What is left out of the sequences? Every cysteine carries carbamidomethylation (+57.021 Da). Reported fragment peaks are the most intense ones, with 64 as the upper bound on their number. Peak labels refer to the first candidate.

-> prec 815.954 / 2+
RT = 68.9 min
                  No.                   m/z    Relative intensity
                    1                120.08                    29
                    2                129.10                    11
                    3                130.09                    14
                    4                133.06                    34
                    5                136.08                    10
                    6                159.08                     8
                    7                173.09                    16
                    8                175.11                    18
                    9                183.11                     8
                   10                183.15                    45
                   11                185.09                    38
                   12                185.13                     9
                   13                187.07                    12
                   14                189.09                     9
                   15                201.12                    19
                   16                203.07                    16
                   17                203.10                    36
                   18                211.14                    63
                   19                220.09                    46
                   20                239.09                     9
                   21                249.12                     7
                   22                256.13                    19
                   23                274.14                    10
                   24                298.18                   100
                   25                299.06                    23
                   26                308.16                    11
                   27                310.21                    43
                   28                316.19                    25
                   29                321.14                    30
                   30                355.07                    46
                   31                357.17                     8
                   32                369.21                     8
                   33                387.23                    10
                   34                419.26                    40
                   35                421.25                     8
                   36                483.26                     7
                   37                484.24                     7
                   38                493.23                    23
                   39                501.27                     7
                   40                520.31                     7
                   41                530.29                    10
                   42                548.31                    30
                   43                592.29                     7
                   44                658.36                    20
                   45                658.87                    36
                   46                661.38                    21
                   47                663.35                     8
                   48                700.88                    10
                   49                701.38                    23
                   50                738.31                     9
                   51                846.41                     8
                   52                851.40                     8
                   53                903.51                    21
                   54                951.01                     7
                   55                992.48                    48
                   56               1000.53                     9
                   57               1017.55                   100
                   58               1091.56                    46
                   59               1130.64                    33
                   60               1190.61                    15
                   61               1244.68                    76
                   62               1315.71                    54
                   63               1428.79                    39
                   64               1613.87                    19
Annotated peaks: y9 (1017.55); b3-H2O (298.18); y11 (1244.68); y12 (1315.71); y4 (419.26); y13 (1428.79); b2-H2O (185.09); b2 (203.10); y10 (1130.64); y5 (548.31); b3 (316.19); y6 (661.38); y8 (903.51); y12 2+ (658.36); a2 (175.11); y1-NH3 (130.09); internal-EG (187.07); y1-H2O (129.10); b4 (387.23); y5-H2O (530.29); y9-NH3 (1000.53); internal-IA (185.13); b4-H2O (369.21); internal-EG-CO (159.08); internal-INE (357.17); b5-H2O (483.26); b5-NH3 (484.24); b5 (501.27)
First choice: TTIANINELIEGSKK 0.99
Modifications: none | Explained intensity: 50% | Backbone bonds with an ion: 9 of 14

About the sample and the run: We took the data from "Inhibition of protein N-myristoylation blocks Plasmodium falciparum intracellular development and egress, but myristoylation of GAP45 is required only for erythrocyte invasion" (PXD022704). Species: Plasmodium falciparum 3D7. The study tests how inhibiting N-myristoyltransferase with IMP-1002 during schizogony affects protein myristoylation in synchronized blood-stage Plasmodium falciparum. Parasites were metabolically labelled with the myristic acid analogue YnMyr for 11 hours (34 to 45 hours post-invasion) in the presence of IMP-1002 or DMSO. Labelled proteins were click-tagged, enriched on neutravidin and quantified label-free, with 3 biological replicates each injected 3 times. Sample details: strain: 3D7; material: schizont-stage parasites (saponin-lysed infected erythrocytes); treatment: vehicle (DMSO); time: 11 hours labelling, 34 to 45 hours post-invasion; medium: RPMI 1640 with Albumax II; extract: YnMyr-labelled proteins, neutravidin enriched. The digest was prepared with trypsin. Data acquired on Q Exactive.